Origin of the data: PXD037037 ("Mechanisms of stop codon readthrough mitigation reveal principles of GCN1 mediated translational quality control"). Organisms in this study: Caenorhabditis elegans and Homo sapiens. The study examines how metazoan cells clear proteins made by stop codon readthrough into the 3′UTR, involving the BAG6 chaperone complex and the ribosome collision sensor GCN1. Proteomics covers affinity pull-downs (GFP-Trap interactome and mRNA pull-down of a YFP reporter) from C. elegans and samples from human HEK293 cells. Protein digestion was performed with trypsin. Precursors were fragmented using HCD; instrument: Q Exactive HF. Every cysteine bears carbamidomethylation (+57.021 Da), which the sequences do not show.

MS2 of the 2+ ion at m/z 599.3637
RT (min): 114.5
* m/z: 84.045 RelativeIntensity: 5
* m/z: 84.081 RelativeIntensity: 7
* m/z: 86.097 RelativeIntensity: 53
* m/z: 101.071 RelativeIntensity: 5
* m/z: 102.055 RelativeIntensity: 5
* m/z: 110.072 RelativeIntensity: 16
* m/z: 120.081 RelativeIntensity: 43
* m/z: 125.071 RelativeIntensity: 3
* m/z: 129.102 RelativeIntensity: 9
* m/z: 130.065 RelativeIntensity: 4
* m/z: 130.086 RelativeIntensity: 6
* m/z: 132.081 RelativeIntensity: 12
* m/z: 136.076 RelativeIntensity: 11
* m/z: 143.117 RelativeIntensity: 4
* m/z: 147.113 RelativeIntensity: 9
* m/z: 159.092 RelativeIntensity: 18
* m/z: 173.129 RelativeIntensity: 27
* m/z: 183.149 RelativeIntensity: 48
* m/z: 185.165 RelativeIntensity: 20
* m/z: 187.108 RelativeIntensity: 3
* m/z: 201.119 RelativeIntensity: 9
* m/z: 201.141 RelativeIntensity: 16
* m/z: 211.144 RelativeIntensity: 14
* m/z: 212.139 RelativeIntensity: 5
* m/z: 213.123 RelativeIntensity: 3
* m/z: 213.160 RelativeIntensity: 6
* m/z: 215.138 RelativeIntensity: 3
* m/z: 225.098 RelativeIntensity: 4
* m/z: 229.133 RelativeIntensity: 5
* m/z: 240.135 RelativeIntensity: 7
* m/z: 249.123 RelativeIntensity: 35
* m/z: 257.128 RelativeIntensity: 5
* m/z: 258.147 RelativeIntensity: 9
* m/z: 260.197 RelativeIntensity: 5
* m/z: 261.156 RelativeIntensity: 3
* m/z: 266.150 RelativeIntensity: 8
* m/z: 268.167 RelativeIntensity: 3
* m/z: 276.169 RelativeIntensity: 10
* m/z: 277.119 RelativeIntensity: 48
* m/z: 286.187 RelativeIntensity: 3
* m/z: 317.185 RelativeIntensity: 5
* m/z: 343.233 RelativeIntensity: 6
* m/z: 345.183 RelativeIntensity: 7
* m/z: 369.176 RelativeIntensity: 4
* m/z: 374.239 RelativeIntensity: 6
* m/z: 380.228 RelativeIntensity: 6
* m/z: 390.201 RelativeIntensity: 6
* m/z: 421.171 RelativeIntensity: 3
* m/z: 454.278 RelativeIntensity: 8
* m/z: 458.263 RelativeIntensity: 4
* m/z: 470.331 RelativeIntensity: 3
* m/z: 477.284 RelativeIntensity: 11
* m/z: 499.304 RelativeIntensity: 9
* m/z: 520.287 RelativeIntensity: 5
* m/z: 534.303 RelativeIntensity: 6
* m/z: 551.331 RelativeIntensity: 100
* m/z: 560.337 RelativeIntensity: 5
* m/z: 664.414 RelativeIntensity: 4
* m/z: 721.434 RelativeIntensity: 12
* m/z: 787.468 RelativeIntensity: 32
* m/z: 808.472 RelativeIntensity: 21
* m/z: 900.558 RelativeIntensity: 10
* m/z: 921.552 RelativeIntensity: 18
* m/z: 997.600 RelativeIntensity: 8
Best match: TVPIGGISVNLK (almost certain)
Modified residues: none | Error: -0.0 ppm | Bonds covered: 7 of 11 | Residues whose order the peaks leave open: T1-V2, G5-I7, S8-V9
What each peak is:
- 84.081: K-NH3 immonium
- 86.097: L/I immonium
- 129.102: y1-H2O
- 130.086: y1-NH3
- 147.113: y1
- 173.129: a2
- 260.197: y2
- 268.167: int. PIG
- 374.239: y3
- 499.304: y10++
- 560.337: y5
- 787.468: y8
- 900.558: y9
- 997.600: y10